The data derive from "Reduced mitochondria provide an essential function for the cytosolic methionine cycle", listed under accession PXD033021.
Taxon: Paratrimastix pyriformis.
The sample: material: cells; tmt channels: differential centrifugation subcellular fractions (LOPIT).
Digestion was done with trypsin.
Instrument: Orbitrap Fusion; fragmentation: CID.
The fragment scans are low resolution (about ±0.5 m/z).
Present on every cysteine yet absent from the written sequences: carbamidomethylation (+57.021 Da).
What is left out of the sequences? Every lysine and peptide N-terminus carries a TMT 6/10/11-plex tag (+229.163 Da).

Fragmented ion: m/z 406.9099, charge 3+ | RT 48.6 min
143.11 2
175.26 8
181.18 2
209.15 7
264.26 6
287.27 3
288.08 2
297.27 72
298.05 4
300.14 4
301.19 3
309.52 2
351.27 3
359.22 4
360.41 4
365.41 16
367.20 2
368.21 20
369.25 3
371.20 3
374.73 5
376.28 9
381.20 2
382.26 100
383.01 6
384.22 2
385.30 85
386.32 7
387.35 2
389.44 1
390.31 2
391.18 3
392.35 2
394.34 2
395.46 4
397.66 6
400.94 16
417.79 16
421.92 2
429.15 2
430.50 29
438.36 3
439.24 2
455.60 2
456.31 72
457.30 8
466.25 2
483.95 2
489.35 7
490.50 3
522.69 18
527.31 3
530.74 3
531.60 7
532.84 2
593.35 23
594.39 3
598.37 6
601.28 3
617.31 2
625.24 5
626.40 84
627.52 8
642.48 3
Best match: Q[Deamidated]APVHAPIR
ID confidence: very high
Not ruled out: none
Modifications: deamidation on Q1; Elemental formula: C52[13C]4H92N15[15N]O14; Calculated monoisotopic mass: 1217.7083 Da; Precursor mass error: -0.4 ppm; Intensity explained: 75%; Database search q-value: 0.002; Observed mass: 1217.708 Da
Annotated peaks: 175.26: y1, 297.27: y5²⁺, 359.22: b1, 368.21: y3-NH3, 369.25: y3-NH3 13C, 382.26: b5²⁺, 385.30: y3, 386.32: y3 13C, 400.94: precursor-H2O³⁺, 417.79: b6²⁺, 456.31: y4, 457.30: y4 13C, 466.25: b7²⁺, 522.69: b8²⁺, 527.31: b3, 593.35: y5, 594.39: y5 13C, 626.40: b4, 627.52: b4 13C